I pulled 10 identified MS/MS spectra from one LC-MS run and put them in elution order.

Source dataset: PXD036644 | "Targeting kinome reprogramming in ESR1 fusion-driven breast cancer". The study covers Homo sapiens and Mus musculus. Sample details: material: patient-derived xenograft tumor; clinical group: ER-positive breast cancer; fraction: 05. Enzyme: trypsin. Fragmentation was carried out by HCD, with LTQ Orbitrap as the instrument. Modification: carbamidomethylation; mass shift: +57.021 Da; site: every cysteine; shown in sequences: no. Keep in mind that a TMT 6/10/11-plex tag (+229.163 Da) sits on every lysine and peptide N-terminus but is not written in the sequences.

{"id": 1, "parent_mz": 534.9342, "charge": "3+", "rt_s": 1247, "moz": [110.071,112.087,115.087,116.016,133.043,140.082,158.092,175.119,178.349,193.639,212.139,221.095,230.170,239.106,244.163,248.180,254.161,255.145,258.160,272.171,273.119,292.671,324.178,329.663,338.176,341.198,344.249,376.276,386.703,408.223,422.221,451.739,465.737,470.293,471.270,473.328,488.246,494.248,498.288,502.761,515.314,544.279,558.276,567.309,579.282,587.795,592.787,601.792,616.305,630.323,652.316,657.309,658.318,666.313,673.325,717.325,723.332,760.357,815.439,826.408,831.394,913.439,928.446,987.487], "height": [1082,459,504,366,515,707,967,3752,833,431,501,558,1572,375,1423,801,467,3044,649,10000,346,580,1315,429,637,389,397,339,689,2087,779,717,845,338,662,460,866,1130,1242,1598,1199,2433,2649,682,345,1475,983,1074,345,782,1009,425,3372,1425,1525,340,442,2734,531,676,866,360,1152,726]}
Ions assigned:
112.087,immonium R-NH3
133.043,immonium C(cam)
158.092,y1-NH3
175.119,y1
193.639,b1^2
230.170,tag ion
254.161,y2-H2O
255.145,y2-NH3
258.160,b2^2
272.171,y2
273.119,internal SGQ
329.663,b3-NH3^2
338.176,b3^2
386.703,b4^2
422.221,b5^2
465.737,b6^2
488.246,y4
494.248,b7^2
498.288,b2-NH3
515.314,b2
558.276,b8^2
592.787,b9-H2O^2
601.792,b9^2
616.305,y5
657.309,b10-H2O^2
658.318,b3-NH3
666.313,b10^2
673.325,y6
760.357,y7
826.408,b5-NH3
831.394,y8
913.439,b6-NH3
928.446,y9
987.487,b7
Peptide candidates:
#1 RECPASGQSEPR	high
Mass error: +1.5 ppm; Share of listed intensity explained: 67%; Measured neutral mass: 1601.781 Da; Order not fixed by the main ion series: none

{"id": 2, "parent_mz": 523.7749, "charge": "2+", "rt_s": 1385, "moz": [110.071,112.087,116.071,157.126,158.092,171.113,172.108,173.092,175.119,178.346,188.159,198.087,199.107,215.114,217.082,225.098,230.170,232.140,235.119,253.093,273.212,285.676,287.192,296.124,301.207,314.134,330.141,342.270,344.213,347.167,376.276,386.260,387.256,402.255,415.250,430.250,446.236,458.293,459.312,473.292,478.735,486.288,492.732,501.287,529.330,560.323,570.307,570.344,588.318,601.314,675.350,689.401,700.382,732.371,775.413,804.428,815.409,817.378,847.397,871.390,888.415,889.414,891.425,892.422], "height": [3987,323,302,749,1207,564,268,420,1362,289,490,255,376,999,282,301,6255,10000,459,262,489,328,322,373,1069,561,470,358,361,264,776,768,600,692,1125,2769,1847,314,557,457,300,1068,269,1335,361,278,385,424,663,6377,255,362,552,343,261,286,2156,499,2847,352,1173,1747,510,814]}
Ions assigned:
112.087,immonium R-NH3
158.092,y1-NH3
175.119,y1
215.114,y2-NH3
230.170,tag ion
232.140,y2
287.192,b1
330.141,y3-NH3
344.213,b2
347.167,y3
387.256,a3
415.250,b3
446.236,y4
458.293,a4
486.288,b4
601.314,b5
700.382,b6
815.409,b7
Peptide candidates:
#1 GGAADVDGR	high
Mass error: -0.3 ppm; Share of listed intensity explained: 53%; Measured neutral mass: 1045.535 Da; Order not fixed by the main ion series: none

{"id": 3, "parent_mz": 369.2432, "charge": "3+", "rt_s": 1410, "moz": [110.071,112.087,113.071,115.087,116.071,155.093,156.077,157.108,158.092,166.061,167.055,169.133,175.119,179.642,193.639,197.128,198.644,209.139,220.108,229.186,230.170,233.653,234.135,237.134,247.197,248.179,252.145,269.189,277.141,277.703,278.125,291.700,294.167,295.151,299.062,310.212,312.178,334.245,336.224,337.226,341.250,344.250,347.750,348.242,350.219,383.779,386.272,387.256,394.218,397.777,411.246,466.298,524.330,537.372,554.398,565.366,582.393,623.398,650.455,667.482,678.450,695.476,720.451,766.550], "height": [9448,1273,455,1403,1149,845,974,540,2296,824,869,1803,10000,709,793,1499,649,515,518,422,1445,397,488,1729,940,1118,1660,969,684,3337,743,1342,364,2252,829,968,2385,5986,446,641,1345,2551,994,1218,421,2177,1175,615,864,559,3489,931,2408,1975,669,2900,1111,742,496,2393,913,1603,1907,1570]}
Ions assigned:
110.071,immonium H
112.087,immonium R-NH3
157.108,y1-H2O
158.092,y1-NH3
169.133,internal PV-CO
175.119,y1
193.639,b1^2
197.128,internal PV
209.139,internal VH-CO
230.170,tag ion
233.653,b2-NH3^2
237.134,internal VH
291.700,b3^2
294.167,y2-H2O
295.151,y2-NH3
310.212,internal PVI
312.178,y2
348.242,b4^2
350.219,internal IVH
386.272,b1
394.218,y3-NH3
397.777,b5^2
411.246,y3
524.330,y4
554.398,a3
565.366,b3-NH3
582.393,b3
623.398,y5
667.482,a4
678.450,b4-NH3
695.476,b4
720.451,y6
Peptide candidates:
#1 RPVIVHR	high
Mass error: -0.5 ppm; Share of listed intensity explained: 61%; Measured neutral mass: 1104.708 Da; Order not fixed by the main ion series: none

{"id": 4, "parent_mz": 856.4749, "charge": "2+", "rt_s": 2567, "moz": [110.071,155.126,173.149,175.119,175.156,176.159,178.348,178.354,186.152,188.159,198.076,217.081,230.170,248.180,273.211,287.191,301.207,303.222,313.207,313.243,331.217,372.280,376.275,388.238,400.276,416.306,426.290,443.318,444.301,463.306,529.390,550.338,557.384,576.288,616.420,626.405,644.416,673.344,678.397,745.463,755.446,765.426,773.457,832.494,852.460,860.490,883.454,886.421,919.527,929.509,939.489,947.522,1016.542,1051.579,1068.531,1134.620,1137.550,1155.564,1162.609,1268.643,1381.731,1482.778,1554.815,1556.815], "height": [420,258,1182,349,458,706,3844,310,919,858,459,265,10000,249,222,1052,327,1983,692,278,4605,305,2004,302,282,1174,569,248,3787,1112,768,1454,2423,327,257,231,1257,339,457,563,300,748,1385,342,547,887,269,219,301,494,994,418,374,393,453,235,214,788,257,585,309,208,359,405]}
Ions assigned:
217.081,internal SE
230.170,tag ion
303.222,a1
331.217,b1
376.275,y1
416.306,a2
426.290,b2-H2O
444.301,b2
463.306,y2
529.390,a3
550.338,y3
557.384,b3
616.420,a4
626.405,b4-H2O
644.416,b4
678.397,y4
745.463,a5
755.446,b5-H2O
765.426,y5
773.457,b5
832.494,a6
852.460,y6
860.490,b6
919.527,a7
929.509,b7-H2O
939.489,y7
947.522,b7
1016.542,b8-H2O
1068.531,y8
1134.620,a9
1137.550,y9-H2O
1155.564,y9
1162.609,b9
1268.643,y10
1381.731,y11
Peptide candidates:
#1 TLLSESSSQSSK	high
Mass error: -3.1 ppm; Share of listed intensity explained: 72%; Measured neutral mass: 1710.935 Da; Order not fixed by the main ion series: none

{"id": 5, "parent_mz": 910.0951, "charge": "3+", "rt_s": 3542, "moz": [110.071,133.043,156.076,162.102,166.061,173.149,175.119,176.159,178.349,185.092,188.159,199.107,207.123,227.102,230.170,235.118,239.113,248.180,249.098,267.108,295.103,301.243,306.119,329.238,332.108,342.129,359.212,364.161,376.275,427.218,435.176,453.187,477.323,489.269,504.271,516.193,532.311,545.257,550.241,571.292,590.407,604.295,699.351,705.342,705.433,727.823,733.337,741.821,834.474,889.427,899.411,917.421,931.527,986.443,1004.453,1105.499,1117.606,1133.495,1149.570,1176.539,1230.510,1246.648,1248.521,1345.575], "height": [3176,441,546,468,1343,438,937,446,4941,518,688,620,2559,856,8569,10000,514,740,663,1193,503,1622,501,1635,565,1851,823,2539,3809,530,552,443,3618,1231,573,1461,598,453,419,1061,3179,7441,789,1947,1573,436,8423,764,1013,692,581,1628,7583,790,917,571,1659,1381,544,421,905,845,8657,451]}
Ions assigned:
110.071,immonium H
133.043,immonium C(cam)
185.092,internal PS
199.107,internal EP-CO
207.123,internal PH-CO
227.102,internal EP
230.170,tag ion
235.118,internal PH
239.113,internal HE-CO
249.098,internal HE-H2O
267.108,internal HE
301.243,a1
329.238,b1
332.108,internal SED
342.129,internal DEP
364.161,internal PHE
376.275,y1
435.176,internal HEW-H2O
453.187,internal HEW
477.323,y2
489.269,b2
516.193,internal PSSED
550.241,internal PHEW
590.407,y3
604.295,b3
705.342,a4
705.433,y4
733.337,b4
741.821,b11^2
834.474,y5
889.427,a6
899.411,b6-H2O
917.421,b6
931.527,y6
986.443,b7-H2O
1004.453,b7
1105.499,a8
1117.606,y7
1133.495,b8
1230.510,b9-H2O
1246.648,y8
1248.521,b9
1345.575,b10
Peptide candidates:
#1 VCDEPSSEDPHEWPEDITK	high
Mass error: -3.8 ppm; Share of listed intensity explained: 85%; Measured neutral mass: 2727.263 Da; Order not fixed by the main ion series: P5-S6

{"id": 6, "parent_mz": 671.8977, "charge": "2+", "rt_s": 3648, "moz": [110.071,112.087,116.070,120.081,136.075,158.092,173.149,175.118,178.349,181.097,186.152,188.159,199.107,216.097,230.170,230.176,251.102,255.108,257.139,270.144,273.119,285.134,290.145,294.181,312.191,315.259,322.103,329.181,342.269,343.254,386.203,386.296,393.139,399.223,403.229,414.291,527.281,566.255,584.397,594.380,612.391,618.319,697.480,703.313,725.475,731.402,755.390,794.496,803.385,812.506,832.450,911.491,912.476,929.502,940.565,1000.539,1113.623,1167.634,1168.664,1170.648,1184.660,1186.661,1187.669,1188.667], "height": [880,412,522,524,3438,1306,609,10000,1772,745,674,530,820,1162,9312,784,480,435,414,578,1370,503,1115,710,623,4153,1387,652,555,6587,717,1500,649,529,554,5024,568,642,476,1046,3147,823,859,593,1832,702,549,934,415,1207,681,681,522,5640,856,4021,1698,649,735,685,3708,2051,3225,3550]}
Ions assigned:
112.087,immonium R-NH3
158.092,y1-NH3
175.118,y1
181.097,internal PT-H2O
199.107,internal PT
216.097,internal SQ
230.170,tag ion
270.144,internal APT
273.119,y2-NH3
290.145,y2
294.181,internal PTL-H2O
312.191,internal PTL
315.259,a1
329.181,internal LSQ
343.254,b1
386.203,y3-NH3
386.296,a2
399.223,internal PTLS
403.229,y3
414.291,b2
527.281,internal PTLSQ
584.397,a4
594.380,b4-H2O
612.391,b4
618.319,y5
697.480,a5
725.475,b5
731.402,y6
794.496,b6-H2O
812.506,b6
832.450,y7
911.491,y8-H2O
912.476,y8-NH3
929.502,y8
940.565,b7
1000.539,y9
1168.664,b9
Peptide candidates:
#1 LAPTLSQLDR	high
Mass error: -0.8 ppm; Share of listed intensity explained: 69%; Measured neutral mass: 1341.781 Da; Order not fixed by the main ion series: none

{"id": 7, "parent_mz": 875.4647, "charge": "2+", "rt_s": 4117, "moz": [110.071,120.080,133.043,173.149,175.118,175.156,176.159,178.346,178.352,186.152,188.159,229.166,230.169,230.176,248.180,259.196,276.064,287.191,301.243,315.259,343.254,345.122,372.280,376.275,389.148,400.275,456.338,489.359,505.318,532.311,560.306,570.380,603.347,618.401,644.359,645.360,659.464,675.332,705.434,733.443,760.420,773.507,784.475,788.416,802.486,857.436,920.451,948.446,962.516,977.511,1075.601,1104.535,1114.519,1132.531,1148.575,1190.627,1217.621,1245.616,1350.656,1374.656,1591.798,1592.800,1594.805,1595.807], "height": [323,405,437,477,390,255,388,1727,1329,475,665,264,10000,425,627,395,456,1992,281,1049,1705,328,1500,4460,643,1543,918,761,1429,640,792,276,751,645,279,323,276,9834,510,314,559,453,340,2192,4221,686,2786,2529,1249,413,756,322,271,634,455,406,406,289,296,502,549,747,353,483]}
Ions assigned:
133.043,immonium C(cam)
230.169,tag ion
259.196,a1
276.064,internal CD
287.191,b1
345.122,internal CPS
372.280,a2
376.275,y1
389.148,internal LCD
400.275,b2
505.318,y2
532.311,a3
560.306,b3
618.401,y3
675.332,b4
705.434,y4
760.420,a5
784.475,y5-H2O
788.416,b5
802.486,y5
920.451,a6
948.446,b6
962.516,y6
1075.601,y7
1104.535,a8
1114.519,b8-H2O
1132.531,b8
1190.627,y8
1217.621,a9
1245.616,b9
1350.656,y9
1374.656,b10
Peptide candidates:
#1 GLCDLCPSLEK	high
Mass error: -3.3 ppm; Share of listed intensity explained: 74%; Measured neutral mass: 1748.915 Da; Order not fixed by the main ion series: none

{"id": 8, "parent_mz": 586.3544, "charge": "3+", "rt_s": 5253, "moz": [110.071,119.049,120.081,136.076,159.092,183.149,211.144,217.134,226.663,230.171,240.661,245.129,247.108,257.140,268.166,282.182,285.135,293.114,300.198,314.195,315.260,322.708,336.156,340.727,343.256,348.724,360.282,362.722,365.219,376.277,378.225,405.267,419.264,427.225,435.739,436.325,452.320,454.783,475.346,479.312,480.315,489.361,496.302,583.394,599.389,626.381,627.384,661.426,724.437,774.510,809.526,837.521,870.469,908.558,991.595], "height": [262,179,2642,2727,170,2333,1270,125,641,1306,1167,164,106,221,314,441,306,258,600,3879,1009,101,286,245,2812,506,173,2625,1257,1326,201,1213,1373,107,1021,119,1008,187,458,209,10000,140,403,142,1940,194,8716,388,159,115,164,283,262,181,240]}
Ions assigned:
110.071,immonium H
120.081,immonium F
159.092,immonium W
230.171,tag ion
240.661,b2^2
257.140,internal HF-CO
285.135,internal HF
314.195,b3^2
315.260,a1
343.256,b1
376.277,y1
378.225,b4^2
427.225,b5-NH3^2
435.739,b5^2
452.320,a2
475.346,y2
480.315,b2
599.389,a3
627.384,b3
661.426,y3
774.510,y4
870.469,b5
Peptide candidates:
#1 LHFQDIIWVK	high
Mass error: -1.6 ppm; Share of listed intensity explained: 67%; Measured neutral mass: 1756.041 Da; Order not fixed by the main ion series: none

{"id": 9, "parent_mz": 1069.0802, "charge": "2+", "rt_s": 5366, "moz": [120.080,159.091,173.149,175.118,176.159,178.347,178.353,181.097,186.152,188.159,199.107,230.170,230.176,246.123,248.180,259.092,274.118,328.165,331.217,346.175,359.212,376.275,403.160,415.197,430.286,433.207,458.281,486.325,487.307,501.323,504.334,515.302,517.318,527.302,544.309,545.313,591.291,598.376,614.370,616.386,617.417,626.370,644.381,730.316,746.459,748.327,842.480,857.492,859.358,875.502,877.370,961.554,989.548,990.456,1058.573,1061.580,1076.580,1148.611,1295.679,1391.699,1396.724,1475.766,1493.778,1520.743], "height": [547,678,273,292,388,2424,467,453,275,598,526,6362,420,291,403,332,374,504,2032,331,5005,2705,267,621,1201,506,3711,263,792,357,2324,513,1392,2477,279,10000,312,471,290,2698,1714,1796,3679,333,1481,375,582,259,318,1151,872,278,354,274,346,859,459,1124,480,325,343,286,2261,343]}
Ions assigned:
120.080,immonium F
159.091,immonium W
181.097,internal PT-H2O
199.107,internal PT
230.170,tag ion
246.123,internal SW-CO
259.092,internal EE
274.118,internal SW
328.165,internal PTF-H2O
331.217,a1
346.175,internal PTF
359.212,b1
376.275,y1
403.160,internal SWE
430.286,a2
433.207,internal PTFS
458.281,b2
486.325,y2-H2O
487.307,y2-NH3
504.334,y2
517.318,a3
527.302,b3-H2O
545.313,b3
616.386,a4
617.417,y3
626.370,b4-H2O
644.381,b4
746.459,y4
748.327,internal PTFSWE
842.480,b6
857.492,y5-H2O
875.502,y5
961.554,a7
989.548,b7
1058.573,b8-H2O
1061.580,y6
1076.580,b8
1148.611,y7
1295.679,y8
1391.699,b10
1396.724,y9
1475.766,y10-H2O
1493.778,y10
1520.743,b11
Peptide candidates:
#1 EVSVPTFSWEEIQK	high
Mass error: -2.3 ppm; Share of listed intensity explained: 86%; Measured neutral mass: 2136.146 Da; Order not fixed by the main ion series: none

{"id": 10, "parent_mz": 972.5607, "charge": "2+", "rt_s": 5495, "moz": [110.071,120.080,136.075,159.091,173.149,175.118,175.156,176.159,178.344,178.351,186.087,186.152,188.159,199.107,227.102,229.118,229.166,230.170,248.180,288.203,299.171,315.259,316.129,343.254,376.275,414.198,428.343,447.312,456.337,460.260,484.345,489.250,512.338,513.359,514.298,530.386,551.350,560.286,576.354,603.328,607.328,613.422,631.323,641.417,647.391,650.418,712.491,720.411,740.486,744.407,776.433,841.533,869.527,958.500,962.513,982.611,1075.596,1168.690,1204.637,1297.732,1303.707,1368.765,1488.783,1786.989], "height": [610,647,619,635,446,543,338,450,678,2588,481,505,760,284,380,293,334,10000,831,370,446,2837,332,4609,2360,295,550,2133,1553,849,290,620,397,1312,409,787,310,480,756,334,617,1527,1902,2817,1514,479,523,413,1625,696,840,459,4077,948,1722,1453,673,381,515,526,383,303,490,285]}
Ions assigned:
159.091,immonium W
186.087,internal GQ
229.118,internal VE
230.170,tag ion
299.171,internal IGQ
315.259,a1
316.129,internal WE
343.254,b1
376.275,y1
414.198,internal GQVE
428.343,a2
447.312,y2
456.337,b2
513.359,b3
576.354,y3
613.422,a4
641.417,b4
647.391,y4
712.491,a5
740.486,b5
776.433,y5
841.533,a6
869.527,b6
962.513,y6
982.611,b7
1075.596,y7
1168.690,b8
1204.637,y8
1297.732,b9
1303.707,y9
1368.765,b10
1488.783,y11
Peptide candidates:
#1 LIGQVEIWEAEAK	high
Mass error: -3.3 ppm; Share of listed intensity explained: 71%; Measured neutral mass: 1943.107 Da; Order not fixed by the main ion series: none